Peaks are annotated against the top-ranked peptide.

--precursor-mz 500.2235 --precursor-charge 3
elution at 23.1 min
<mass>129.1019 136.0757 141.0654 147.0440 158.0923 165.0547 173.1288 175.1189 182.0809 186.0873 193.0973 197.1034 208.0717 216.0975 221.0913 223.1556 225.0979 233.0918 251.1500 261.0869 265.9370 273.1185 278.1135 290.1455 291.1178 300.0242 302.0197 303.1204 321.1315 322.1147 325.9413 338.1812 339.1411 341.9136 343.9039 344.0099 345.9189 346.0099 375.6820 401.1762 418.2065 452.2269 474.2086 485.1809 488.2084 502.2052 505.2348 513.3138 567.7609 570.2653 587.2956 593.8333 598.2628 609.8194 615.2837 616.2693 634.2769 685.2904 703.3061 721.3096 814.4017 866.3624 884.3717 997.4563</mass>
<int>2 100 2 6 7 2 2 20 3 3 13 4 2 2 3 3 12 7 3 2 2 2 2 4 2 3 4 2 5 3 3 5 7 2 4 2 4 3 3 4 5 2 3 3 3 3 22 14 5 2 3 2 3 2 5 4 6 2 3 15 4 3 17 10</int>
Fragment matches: 136.0757 = Y immonium | 158.0923 = y1-NH3 | 175.1189 = y1 | 197.1034 = int(SH-CO) | 216.0975 = int(SQ) | 223.1556 = int(HL-CO) | 225.0979 = int(SH) | 251.1500 = int(HL) | 261.0869 = b2-NH3 | 273.1185 = y2-NH3 | 278.1135 = b2 | 290.1455 = y2 | 321.1315 = int(NSH-H2O) | 338.1812 = int(SHL) | 339.1411 = int(NSH) | 401.1762 = y3-NH3 | 418.2065 = y3 | 452.2269 = int(NSHL) | 474.2086 = a4 | 485.1809 = b4-NH3 | 488.2084 = y4-NH3 | 502.2052 = b4 | 505.2348 = y4 | 567.7609 = y9²⁺ | 587.2956 = a5 | 598.2628 = b5-NH3 | 615.2837 = b5 | 616.2693 = y5-H2O | 634.2769 = y5 | 703.3061 = y6-H2O | 721.3096 = y6 | 866.3624 = y7-H2O | 884.3717 = y7 | 997.4563 = y8
Likeliest peptide: YNSHLYSESQDR
Conf.: 99%
Runners-up: nothing close
Formula: C63H91N19O24
Error: +0.2 ppm
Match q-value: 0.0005
Protein: 3-methyl-2-oxobutanoate dehydrogenase (2-methylpropanoyl-transferring) (GCM10007049_32860, A0A918QAA8)
Protein's organism: Echinicola pacifica
Measured neutral mass: 1497.649 Da

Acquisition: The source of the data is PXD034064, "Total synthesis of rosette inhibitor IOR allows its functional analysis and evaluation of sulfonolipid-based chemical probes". Photoaffinity probe (7.5 µM) labelling with UV crosslinking, then click chemistry to biotin-TAMRA. Streptavidin enrichment with on-bead trypsin/Lys-C digestion, or in-gel digestion. Nano-LC on a 50 cm C18 column, DDA on Q Exactive Plus/HF. Peptides were produced with trypsin as the protease.